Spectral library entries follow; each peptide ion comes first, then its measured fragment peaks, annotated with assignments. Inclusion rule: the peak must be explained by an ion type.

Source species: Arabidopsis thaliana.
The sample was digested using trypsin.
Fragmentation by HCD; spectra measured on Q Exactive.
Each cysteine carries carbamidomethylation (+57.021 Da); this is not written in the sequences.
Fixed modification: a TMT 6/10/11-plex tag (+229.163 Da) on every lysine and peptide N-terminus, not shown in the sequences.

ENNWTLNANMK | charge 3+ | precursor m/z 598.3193
159.092 = 329 "immonium W"
230.170 = 782 "tag ion"
376.275 = 1000 "y1"
473.255 = 85 "b2"
507.316 = 324 "y2"
559.302 = 116 "a3"
587.298 = 704 "b3"
604.331 = 82 "y3-NH3"
621.359 = 402 "y3"
692.391 = 359 "y4"
745.377 = 333 "a4"
773.378 = 362 "b4"
789.414 = 163 "y5-NH3"
806.438 = 315 "y5"
856.415 = 328 "b5-H2O"
902.492 = 88 "y6-NH3"
987.517 = 110 "b6"
Confidence: 99%

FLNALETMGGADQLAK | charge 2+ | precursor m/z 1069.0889
230.170 = 1000 "tag ion"
301.116 = 45 "GGAD internal"
349.244 = 217 "a1"
376.276 = 522 "y1"
377.236 = 498 "b1"
447.311 = 431 "y2"
462.328 = 114 "a2"
490.321 = 390 "b2"
560.395 = 252 "y3"
576.372 = 78 "a3"
604.365 = 598 "b3"
647.408 = 130 "a4"
670.446 = 65 "y4-H2O"
671.433 = 103 "y4-NH3"
675.402 = 566 "b4"
688.453 = 575 "y4"
760.492 = 135 "a5"
788.485 = 425 "b5"
803.470 = 124 "y5"
874.525 = 97 "y6"
889.529 = 78 "a6"
917.528 = 594 "b6"
931.534 = 160 "y7"
988.558 = 477 "y8"
1000.564 = 88 "b7-H2O"
1018.576 = 320 "b7"
1060.087 = 196 "parent-H2O^2"
1060.581 = 500 "parent-NH3^2"
1119.598 = 289 "y9"
1131.600 = 63 "b8-H2O"
1220.650 = 408 "y10"
1263.651 = 66 "b10"
1331.695 = 44 "y11-H2O"
1334.701 = 77 "b11"
1349.685 = 300 "y11"
1449.722 = 235 "b12"
1462.761 = 155 "y12"
1533.807 = 113 "y13"
1577.789 = 83 "b13"
1647.865 = 73 "y14"
Confidence: 99%

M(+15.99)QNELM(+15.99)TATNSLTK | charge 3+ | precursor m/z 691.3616
230.170 = 1000 "tag ion"
376.277 = 800 "y1"
477.323 = 747 "y2"
590.405 = 193 "y3"
677.435 = 239 "y4"
748.349 = 481 "b4"
791.482 = 229 "y5"
797.428 = 307 "b5-CH4SO"
843.413 = 169 "b5-H2O"
861.429 = 542 "b5"
875.499 = 193 "y6-NH3"
1008.454 = 332 "b6"
Confidence: 99%

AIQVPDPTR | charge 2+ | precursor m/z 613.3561
158.092 = 19 "y1-NH3"
175.119 = 217 "y1"
199.106 = 23 "PT internal"
213.086 = 24 "PD internal"
230.170 = 232 "tag ion"
273.213 = 55 "a1"
301.206 = 135 "b1"
355.208 = 29 "y3-H2O"
356.191 = 95 "y3-NH3"
373.219 = 1000 "y3"
386.295 = 40 "a2"
414.291 = 128 "b2"
514.352 = 27 "a3"
542.349 = 320 "b3"
568.272 = 25 "y5-NH3"
585.293 = 48 "y5"
641.418 = 259 "b4"
812.430 = 33 "y7"
836.466 = 25 "b6-NH3"
853.498 = 537 "b6"
925.507 = 55 "y8"
Confidence: 98%

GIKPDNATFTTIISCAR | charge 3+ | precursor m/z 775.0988
175.119 = 127 "y1"
230.170 = 211 "tag ion"
287.189 = 49 "b1"
372.281 = 38 "a2"
379.269 = 168 "b3^2"
400.275 = 58 "b2"
476.190 = 41 "y4-NH3"
485.309 = 1000 "b5^2"
493.219 = 112 "y4"
542.332 = 192 "b6^2"
577.849 = 223 "b7^2"
606.302 = 123 "y5"
619.370 = 99 "b8-H2O^2"
628.373 = 289 "b8^2"
692.901 = 43 "b9-H2O^2"
693.404 = 48 "b9-H2O^2 M+1"
701.907 = 138 "b9^2"
719.387 = 107 "y6"
743.425 = 103 "b10-H2O^2"
752.430 = 132 "b10^2"
769.097 = 246 "parent-H2O^3"
793.949 = 205 "b11-H2O^2"
802.957 = 163 "b11^2"
820.437 = 212 "y7"
850.487 = 94 "b12-H2O^2"
859.499 = 93 "b12^2"
916.036 = 47 "b13^2"
921.482 = 260 "y8"
962.512 = 60 "y15^2"
1068.548 = 245 "y9"
1169.595 = 184 "y10"
1240.644 = 69 "y11"
1354.679 = 295 "y12"
1566.754 = 159 "y14"
Confidence: 99%

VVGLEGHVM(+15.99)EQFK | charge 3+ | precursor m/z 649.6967
110.071 = 603 "immonium H"
167.092 = 123 "GH-CO internal"
195.089 = 47 "GH internal"
209.139 = 31 "HV-CO internal"
230.170 = 242 "tag ion"
237.134 = 38 "HV internal"
301.242 = 94 "a1"
329.238 = 141 "b1"
376.275 = 276 "y1"
428.307 = 114 "b2"
461.271 = 664 "b7^2"
485.328 = 143 "b3"
510.805 = 160 "b8^2"
523.344 = 364 "y2"
550.307 = 36 "y7-CH4SO^2"
570.420 = 55 "a4"
582.310 = 38 "y7^2"
584.323 = 89 "b9^2"
598.412 = 195 "b4"
610.818 = 40 "y8^2"
628.365 = 218 "parent-CH4SO^3"
633.391 = 34 "y3-H2O"
634.379 = 79 "y3-NH3"
643.693 = 38 "parent-H2O^3"
644.027 = 50 "parent-NH3^3"
651.402 = 295 "y3"
712.878 = 32 "b11^2"
727.455 = 341 "b5"
762.441 = 61 "y4-H2O"
763.422 = 63 "y4-NH3"
780.445 = 356 "y4"
784.477 = 1000 "b6"
863.482 = 758 "y5-CH4SO"
893.541 = 105 "a7"
921.538 = 168 "b7"
927.480 = 186 "y5"
962.550 = 221 "y6-CH4SO"
1020.598 = 37 "b8"
1026.553 = 60 "y6"
Confidence: 99%